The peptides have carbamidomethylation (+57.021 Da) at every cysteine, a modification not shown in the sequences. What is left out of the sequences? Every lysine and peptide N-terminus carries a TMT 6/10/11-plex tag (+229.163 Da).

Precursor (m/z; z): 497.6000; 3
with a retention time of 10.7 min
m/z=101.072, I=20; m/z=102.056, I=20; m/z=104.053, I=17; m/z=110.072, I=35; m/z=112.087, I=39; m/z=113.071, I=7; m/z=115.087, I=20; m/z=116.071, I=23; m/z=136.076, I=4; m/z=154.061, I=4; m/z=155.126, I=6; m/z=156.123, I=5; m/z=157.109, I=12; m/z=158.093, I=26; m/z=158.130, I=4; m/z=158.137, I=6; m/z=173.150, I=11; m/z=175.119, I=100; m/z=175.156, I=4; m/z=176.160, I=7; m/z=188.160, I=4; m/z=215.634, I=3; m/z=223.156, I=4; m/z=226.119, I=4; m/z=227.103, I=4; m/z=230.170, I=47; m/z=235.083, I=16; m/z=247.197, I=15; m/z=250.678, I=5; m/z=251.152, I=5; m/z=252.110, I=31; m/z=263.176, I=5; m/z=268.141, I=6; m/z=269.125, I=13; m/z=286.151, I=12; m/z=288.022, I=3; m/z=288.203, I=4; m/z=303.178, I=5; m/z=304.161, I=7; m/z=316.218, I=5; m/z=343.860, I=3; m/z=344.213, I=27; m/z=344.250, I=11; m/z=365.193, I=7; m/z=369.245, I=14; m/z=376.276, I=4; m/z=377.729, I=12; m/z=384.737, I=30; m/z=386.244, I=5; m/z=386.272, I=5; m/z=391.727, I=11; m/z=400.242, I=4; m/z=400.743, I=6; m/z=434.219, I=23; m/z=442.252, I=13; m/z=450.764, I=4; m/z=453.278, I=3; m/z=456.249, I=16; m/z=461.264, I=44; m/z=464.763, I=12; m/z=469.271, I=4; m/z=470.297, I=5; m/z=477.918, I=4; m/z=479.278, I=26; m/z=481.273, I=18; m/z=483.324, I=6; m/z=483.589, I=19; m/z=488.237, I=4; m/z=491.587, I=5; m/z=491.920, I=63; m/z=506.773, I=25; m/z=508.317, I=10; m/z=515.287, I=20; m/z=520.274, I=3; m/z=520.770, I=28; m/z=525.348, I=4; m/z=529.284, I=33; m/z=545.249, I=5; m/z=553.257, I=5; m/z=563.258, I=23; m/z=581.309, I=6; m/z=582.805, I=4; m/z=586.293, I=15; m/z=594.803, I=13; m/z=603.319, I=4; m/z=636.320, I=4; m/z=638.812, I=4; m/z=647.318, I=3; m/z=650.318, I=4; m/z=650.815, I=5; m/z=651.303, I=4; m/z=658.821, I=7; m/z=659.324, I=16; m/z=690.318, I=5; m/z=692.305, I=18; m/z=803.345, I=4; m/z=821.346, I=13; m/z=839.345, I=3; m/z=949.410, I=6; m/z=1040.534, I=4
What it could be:
1. RRQEEEMQR (prob. 0.90)
Modifications: only the fixed ones | Formula: C56[13C]4H104N21[15N]O20S | Mass error: +10.7 ppm | Bond coverage: 8 of 8 | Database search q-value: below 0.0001 | Protein match: Myosin-7B (Myh7b, A2AQP0) | Location: 1464-1472 | Protein's organism: Mus musculus | Order taken from the database: none
Identified fragments:
  175.119 y1 +R
  303.178 y2 +Q
  434.219 y3 +M
  563.258 y4 +E
  692.305 y5 +E
  821.346 y6 +E
  949.410 y7 +Q
  553.257 y8^2 +R
  386.272 b1 +R
  400.242 b4^2 +RQE
  464.763 b5^2 +E
  529.284 b6^2 +E
  594.803 b7^2 +M
  157.109 y1-18
  158.093 y1-17
  286.151 y2-17
  545.249 y4-18
  525.348 b2-17
  263.176 b2-17^2
  391.727 b4-17^2
  456.249 b5-17^2
  1040.534 b6-17
  520.274 b6-18^2
  520.770 b6-17^2
  586.293 b7-17^2
  650.318 b8-17^2
  491.587 parent-18^3
  491.920 parent-17^3
  101.072 imm(Q)
  102.056 imm(E)
  104.053 imm(M)
  112.087 imm(R-17)
  230.170 tag ion
  650.815 b8-17^2+i

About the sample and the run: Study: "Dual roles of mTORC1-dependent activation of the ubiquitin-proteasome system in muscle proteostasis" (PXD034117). The origin of the sample is Mus musculus. Sample conditions: material: skeletal muscle. For digestion, trypsin was used. Analysis was carried out on Q Exactive HF.